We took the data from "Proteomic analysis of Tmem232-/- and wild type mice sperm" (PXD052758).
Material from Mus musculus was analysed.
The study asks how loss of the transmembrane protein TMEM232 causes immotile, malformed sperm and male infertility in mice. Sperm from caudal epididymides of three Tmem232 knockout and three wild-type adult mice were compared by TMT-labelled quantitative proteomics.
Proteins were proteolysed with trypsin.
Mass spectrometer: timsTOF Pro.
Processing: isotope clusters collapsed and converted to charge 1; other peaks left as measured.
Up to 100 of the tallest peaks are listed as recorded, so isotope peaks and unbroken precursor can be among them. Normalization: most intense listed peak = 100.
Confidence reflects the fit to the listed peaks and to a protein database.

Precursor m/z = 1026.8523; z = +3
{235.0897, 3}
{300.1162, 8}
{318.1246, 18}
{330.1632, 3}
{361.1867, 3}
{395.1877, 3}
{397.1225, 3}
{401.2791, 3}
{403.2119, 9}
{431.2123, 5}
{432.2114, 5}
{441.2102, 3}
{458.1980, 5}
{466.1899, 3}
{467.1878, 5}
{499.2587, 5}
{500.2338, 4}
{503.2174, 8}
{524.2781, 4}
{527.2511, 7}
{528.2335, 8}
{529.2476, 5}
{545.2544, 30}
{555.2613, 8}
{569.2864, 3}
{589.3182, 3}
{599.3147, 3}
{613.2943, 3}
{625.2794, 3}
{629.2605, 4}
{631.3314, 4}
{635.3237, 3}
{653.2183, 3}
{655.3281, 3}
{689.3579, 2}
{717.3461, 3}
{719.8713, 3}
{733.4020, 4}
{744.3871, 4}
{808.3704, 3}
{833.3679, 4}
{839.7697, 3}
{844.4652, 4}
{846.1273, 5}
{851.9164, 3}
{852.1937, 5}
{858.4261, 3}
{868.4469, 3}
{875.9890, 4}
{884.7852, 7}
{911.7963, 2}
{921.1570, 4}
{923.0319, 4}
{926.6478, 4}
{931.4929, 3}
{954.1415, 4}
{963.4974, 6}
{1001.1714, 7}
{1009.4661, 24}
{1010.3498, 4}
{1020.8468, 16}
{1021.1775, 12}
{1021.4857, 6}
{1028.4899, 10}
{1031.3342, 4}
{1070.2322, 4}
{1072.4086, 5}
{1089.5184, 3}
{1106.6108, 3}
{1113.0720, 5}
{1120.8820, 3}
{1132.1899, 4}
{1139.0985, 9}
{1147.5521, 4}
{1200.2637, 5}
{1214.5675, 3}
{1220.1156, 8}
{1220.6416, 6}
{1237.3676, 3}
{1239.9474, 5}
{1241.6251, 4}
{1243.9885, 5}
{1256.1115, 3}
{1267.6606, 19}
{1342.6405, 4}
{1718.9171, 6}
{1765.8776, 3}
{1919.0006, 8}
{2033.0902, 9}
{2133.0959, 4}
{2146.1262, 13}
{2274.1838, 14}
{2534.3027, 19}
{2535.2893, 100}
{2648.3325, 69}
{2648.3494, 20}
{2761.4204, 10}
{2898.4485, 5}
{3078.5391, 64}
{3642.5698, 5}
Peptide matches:
- TSEINPYQNLEAGIANILKPIEDFC[Carbamidomethyl]TK, 90%
Mods: carbamidomethylation on C25 | Molecular formula: C136H216N34O45S | Calculated mass: 3077.5380 Da | Mass error: -0.9 ppm | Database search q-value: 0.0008 | Measured neutral mass: 3077.535 Da | Order taken from the database: T1-E3, P6-Y7, N9-L10, E11-A12, G13-L18, P20-D23, F24-K27
Assigned peaks: 300.1162 [b3-H2O], 318.1246 [b3], 431.2123 [b4], 527.2511 [b5-H2O], 528.2335 [b5-NH3], 545.2544 [b5], 555.2613 [y4], 569.2864 [y9^2+], 625.2794 [b6-NH3], 1009.4661 [y8], 1020.8468 [precursor-H2O^3+], 1021.1775 [precursor-H2O^3+ M+1], 1267.6606 [y22^2+], 1342.6405 [b12-H2O], 1718.9171 [y15], 1919.0006 [y17], 2146.1262 [y19], 2274.1838 [y20], 2534.3027 [y22], 2648.3325 [y23], 2761.4204 [y24], 3078.5391 [precursor]